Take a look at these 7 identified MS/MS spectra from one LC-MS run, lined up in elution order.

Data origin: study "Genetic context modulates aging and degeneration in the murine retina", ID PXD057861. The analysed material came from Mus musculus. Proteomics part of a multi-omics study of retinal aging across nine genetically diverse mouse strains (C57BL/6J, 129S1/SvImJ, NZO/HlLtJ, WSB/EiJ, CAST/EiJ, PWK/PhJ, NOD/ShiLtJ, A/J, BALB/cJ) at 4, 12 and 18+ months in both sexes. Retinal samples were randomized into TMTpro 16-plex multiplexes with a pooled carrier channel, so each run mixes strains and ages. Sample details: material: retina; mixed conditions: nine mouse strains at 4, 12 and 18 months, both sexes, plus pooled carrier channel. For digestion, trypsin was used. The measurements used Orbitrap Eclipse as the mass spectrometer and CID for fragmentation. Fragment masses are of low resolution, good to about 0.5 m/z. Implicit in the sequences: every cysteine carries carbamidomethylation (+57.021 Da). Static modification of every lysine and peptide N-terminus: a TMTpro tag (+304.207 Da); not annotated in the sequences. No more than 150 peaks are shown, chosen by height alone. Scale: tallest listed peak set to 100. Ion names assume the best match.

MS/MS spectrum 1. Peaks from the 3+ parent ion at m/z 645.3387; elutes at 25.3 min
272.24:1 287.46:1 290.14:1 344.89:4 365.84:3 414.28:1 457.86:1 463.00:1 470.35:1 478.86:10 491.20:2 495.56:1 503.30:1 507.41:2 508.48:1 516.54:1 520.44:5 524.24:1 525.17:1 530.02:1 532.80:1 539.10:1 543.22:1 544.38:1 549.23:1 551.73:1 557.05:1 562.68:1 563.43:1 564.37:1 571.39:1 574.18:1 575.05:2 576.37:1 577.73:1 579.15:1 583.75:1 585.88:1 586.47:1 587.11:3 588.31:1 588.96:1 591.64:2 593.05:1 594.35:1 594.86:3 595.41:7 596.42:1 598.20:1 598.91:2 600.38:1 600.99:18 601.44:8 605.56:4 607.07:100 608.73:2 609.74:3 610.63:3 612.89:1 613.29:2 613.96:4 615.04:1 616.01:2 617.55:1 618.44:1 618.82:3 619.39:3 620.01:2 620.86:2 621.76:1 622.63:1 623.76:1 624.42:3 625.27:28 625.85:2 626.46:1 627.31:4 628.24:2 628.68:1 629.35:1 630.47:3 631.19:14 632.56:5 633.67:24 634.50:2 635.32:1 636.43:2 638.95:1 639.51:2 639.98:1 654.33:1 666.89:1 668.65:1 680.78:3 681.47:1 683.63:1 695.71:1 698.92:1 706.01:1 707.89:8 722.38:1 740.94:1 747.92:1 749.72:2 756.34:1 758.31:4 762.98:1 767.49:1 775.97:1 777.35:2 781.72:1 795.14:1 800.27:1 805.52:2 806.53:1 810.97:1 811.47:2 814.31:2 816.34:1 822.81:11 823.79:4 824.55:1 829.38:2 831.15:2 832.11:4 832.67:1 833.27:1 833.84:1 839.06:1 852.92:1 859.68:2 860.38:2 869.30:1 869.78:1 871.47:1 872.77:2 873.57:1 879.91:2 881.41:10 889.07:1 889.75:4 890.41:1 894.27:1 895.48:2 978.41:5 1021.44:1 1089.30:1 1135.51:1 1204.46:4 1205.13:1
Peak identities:
978.41 y9
1204.46 y11 +PE
680.78 y12²⁺ +R
478.86 b5²⁺
707.89 b10²⁺
822.81 b12²⁺ +TE
600.99 b13³⁺ +R
631.19 y5-H2O
Sequence: LRRPEGASNETERD, very likely
Formula: C72[13C]7H133N25[15N]2O29 | Order not shown by the fragments: L1-R2, P4-E5, G6-E10, T11-E12

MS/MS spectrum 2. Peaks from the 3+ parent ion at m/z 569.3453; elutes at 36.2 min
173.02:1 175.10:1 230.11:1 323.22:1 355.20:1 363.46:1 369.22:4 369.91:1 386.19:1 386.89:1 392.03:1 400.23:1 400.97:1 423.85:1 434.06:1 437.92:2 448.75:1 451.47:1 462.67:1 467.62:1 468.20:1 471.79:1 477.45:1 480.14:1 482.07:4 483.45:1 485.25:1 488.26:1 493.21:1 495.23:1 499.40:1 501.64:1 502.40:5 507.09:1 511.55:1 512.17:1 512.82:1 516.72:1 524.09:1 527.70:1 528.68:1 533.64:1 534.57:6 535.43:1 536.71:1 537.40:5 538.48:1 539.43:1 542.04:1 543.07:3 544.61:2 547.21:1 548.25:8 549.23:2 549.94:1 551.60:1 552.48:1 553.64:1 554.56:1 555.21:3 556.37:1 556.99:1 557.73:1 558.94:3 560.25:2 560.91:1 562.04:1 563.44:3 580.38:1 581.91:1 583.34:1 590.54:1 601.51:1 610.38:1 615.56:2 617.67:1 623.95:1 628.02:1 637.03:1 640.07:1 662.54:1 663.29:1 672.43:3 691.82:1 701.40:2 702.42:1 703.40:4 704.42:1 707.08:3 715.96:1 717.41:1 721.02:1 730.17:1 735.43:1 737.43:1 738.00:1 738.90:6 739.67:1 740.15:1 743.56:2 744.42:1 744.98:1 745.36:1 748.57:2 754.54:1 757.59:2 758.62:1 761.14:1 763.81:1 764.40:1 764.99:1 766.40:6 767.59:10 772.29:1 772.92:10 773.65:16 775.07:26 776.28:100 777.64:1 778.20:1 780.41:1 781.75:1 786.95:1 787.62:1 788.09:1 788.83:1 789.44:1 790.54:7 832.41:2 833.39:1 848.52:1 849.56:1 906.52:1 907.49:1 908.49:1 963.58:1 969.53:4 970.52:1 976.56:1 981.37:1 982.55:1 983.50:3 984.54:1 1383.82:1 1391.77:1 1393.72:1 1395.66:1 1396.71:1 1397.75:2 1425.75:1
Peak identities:
703.40 y6
969.53 y8 +HE
369.22 b1²⁺ +K
437.92 b2²⁺ +H
502.40 b3²⁺ +E
558.94 b4²⁺ +L
615.56 b5²⁺ +L
672.43 b6²⁺ +N
766.40 b8²⁺ +ST
707.08 b7-H2O²⁺
757.59 b8-H2O²⁺
563.44 p-H2O³⁺
704.42 y6 isotope
970.52 y8 isotope
Sequence: KHELLNSTR, very likely
Formula: C62[13C]14H130N18[15N]4O21 | Order not shown by the fragments: S7-T8

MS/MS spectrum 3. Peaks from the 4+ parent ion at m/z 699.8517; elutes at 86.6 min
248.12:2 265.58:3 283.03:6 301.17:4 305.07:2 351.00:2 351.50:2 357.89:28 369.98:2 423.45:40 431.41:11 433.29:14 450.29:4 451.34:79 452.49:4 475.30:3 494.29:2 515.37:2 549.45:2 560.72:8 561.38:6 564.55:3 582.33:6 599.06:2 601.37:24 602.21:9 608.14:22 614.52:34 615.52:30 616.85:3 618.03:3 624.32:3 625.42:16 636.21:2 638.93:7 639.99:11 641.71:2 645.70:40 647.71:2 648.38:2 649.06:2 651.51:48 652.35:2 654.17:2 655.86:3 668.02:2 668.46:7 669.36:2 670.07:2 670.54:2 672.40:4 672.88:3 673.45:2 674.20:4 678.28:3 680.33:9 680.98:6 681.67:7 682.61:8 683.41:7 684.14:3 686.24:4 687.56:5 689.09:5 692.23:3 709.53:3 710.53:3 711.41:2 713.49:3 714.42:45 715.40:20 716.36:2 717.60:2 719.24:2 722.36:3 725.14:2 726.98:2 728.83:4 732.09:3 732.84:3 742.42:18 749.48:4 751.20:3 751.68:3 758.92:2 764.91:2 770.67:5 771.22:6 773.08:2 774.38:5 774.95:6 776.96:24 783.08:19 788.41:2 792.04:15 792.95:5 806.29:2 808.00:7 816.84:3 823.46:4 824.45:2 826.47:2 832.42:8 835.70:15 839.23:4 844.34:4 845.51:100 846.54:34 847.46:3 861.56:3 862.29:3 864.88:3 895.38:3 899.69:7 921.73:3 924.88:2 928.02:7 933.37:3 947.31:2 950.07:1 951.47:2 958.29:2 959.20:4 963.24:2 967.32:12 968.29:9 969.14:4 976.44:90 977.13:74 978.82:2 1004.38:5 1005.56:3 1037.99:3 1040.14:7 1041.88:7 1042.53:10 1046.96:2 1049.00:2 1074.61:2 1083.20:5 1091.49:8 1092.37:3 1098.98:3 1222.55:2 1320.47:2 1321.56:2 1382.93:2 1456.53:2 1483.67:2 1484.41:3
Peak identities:
451.34 y1 +K
614.52 y2 +Y
861.56 y4 +CS
431.41 y4²⁺
560.72 y7²⁺ +DGS
625.42 y8²⁺ +E
792.04 y11²⁺ +YGL
835.70 y12²⁺ +S
928.02 y14²⁺ +GQ
976.44 y15²⁺ +P
433.29 b1 +Q
601.37 b3 +PA
714.42 b4 +I
357.89 b4²⁺
845.51 b5 +M
423.45 b5²⁺
608.14 b9²⁺
783.08 y11-H2O²⁺
680.33 b10-H2O²⁺
452.49 y1 isotope
602.21 b3 isotope
715.40 b4 isotope
846.54 b5 isotope
Sequence: QPAIMPGQSYGLEDGSCSYK, near certain
Formula: C109[13C]14H192N26[15N]4O39S2 | Order not shown by the fragments: P2-A3, G7-Q8, Y10-L12, D14-S16, C17-S18

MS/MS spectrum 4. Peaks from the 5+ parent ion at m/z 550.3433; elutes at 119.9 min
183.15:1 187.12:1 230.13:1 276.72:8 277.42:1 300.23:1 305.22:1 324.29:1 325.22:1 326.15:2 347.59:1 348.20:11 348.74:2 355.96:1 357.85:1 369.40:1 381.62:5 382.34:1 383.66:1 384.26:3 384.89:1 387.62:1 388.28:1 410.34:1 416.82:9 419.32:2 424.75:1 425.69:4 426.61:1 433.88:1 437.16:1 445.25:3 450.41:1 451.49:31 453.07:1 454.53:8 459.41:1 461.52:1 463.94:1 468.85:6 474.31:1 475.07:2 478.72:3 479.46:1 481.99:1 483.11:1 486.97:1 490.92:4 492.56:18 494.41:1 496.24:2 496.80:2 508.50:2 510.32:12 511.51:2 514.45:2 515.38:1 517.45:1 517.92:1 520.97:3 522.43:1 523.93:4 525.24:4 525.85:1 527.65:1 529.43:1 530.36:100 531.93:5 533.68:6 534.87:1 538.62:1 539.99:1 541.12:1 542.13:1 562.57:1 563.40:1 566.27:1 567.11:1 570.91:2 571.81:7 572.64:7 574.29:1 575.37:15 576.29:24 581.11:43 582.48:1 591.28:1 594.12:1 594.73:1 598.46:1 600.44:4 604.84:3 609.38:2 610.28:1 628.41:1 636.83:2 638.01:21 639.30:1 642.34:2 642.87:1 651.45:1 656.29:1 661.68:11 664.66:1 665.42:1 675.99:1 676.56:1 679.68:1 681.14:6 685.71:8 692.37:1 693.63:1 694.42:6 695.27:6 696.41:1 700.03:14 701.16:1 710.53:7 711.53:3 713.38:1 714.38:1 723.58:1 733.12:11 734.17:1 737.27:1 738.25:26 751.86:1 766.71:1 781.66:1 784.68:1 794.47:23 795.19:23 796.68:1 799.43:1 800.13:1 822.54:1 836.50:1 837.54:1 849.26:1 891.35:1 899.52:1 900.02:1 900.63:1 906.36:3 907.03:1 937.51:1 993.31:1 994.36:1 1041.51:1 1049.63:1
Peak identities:
451.49 y1 +K
276.72 y2²⁺ +T
581.11 y8²⁺
694.42 y10²⁺ +NI
490.92 b4²⁺
576.29 b6²⁺ +LG
681.14 b8²⁺ +PL
738.25 b9²⁺ +N
794.47 b10²⁺ +I
Sequence: KEGGLGPLNIPLLADVTK, near certain
Formula: C107[13C]21H218N24[15N]6O34 | Order not shown by the fragments: K1-G4, L5-G6, P7-L8, P11-V16

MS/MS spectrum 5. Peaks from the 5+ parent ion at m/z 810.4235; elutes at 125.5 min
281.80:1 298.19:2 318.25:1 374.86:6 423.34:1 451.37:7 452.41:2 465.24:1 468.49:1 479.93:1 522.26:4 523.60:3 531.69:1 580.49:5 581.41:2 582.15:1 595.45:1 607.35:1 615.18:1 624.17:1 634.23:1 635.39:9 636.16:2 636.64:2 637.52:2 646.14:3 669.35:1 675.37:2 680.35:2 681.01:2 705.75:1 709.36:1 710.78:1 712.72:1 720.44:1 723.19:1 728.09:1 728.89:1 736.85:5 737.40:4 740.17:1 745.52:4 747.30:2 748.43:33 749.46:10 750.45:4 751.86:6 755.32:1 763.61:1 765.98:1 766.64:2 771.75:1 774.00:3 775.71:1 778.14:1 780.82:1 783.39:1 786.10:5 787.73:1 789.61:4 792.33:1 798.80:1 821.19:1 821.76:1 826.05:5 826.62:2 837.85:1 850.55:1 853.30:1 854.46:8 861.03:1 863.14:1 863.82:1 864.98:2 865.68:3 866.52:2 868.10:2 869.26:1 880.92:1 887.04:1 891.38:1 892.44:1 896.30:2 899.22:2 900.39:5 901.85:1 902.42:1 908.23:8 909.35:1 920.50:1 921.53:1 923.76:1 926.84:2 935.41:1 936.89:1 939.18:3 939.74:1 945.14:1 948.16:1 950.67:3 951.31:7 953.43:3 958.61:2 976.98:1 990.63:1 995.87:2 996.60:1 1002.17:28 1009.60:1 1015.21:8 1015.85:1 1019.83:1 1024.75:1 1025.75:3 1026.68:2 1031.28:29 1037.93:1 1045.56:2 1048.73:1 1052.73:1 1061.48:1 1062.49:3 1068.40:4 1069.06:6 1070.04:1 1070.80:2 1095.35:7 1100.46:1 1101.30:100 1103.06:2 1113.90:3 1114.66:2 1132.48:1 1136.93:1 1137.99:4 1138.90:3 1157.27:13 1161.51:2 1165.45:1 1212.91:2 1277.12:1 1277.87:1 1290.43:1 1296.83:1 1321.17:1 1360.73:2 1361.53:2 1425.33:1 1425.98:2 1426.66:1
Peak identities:
451.37 y1 +K
580.49 y2 +E
953.43 y5 +DEE
1002.17 y24³⁺
1031.28 y25³⁺ +S
1101.30 y27³⁺ +PI
522.26 b2 +CG
635.39 b3 +L
748.43 b4 +L
1157.27 b29³⁺
452.41 y1 isotope
581.41 y2 isotope
749.46 b4 isotope
Sequence: CGLLPISPEALSLGDVAYHDYHGILVDEEEK, near certain
Formula: C169[13C]14H285N39[15N]4O57S | Order not shown by the fragments: C1-G2, P5-I6, P8-V26, D27-E29

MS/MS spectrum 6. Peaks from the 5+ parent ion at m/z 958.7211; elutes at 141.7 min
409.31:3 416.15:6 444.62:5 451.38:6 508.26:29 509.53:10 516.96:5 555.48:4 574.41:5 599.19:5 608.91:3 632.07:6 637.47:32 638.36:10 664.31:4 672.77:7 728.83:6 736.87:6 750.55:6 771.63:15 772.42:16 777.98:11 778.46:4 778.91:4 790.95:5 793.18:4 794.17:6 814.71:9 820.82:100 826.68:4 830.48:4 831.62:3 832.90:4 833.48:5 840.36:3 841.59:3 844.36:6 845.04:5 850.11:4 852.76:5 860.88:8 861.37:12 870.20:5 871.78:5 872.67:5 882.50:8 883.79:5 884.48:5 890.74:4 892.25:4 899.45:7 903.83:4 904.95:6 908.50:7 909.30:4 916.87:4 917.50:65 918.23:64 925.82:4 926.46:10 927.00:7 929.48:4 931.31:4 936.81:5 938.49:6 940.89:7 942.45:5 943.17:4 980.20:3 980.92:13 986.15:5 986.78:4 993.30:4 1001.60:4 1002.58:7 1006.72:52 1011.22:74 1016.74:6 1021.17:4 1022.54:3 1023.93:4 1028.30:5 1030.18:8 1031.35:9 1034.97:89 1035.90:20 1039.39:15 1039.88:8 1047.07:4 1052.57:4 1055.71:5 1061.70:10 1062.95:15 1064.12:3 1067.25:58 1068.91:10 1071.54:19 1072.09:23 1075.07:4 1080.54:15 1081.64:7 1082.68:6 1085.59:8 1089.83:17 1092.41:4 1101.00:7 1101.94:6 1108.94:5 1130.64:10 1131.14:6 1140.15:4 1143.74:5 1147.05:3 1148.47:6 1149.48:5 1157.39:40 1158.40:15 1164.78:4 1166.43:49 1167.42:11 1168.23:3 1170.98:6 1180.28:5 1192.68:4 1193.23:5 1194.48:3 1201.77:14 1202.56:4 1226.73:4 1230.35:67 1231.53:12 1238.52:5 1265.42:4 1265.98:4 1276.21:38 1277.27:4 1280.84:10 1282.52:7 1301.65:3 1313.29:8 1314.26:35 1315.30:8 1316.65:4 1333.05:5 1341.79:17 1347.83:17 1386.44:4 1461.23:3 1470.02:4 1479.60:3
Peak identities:
451.38 y1 +K
508.26 y2 +G
637.47 y3 +E
750.55 y4 +L
1166.43 y18²⁺
777.98 y18³⁺
1201.77 y19²⁺ +A
1001.60 b7
861.37 b11²⁺
917.50 b12²⁺ +I
1130.64 b16²⁺
1230.35 b18²⁺ +QA
1061.70 y7-NH3
638.36 y3 isotope
Sequence: VAEQVGIDKGDIPDLTQAPSSLMETLEQHLNTLEGK, very likely
Formula: C190[13C]21H349N47[15N]6O69S | Order not shown by the fragments: V1-I7, D8-D11, P13-T16, P19-T32

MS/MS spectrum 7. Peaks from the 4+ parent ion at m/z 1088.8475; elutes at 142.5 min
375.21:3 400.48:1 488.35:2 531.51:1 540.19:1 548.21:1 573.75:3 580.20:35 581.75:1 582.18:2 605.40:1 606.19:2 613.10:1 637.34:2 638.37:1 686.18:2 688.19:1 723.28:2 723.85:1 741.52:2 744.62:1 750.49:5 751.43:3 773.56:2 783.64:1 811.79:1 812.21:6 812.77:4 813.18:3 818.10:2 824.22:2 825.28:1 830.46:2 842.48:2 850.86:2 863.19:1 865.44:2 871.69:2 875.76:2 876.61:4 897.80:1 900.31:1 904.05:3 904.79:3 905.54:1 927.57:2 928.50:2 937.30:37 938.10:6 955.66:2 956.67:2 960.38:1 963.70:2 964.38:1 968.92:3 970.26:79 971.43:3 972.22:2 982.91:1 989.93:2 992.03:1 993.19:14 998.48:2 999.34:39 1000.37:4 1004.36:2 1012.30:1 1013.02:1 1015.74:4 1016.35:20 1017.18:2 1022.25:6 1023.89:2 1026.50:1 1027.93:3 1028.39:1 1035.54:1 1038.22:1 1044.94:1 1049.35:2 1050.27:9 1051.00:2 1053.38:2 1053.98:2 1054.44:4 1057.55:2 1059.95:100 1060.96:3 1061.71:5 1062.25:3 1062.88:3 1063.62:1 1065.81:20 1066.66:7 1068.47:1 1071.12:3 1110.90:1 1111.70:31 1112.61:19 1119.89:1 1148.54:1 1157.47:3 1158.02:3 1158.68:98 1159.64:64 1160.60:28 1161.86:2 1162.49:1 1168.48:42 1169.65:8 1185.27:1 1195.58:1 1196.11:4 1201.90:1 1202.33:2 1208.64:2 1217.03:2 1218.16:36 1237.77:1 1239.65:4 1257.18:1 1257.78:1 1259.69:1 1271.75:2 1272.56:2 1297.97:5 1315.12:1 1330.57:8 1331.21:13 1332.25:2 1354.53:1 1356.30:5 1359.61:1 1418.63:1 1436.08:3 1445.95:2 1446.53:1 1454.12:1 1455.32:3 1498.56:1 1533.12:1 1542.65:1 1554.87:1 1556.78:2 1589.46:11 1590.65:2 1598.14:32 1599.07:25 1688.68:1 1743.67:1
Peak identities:
637.34 y2 +WK
750.49 y3 +I
1061.71 y6 +PTI
1158.68 y7 +P
580.20 y7²⁺
1271.75 y8 +L
1062.25 b14²⁺
1111.70 b15²⁺ +V
1168.48 b16²⁺ +I
1297.97 b18²⁺ +VC
1598.14 b24²⁺
1065.81 y16²⁺ or b24³⁺
638.37 y2 isotope
1159.64 y7 isotope
Sequence: NAPTPQEFKEGEDAVIVCDVVSSLPPTIIWK, very likely
Formula: C179[13C]21H318N40[15N]6O58S | Order not shown by the fragments: N1-A14, V17-C18, D19-S23, P26-I28, W30-K31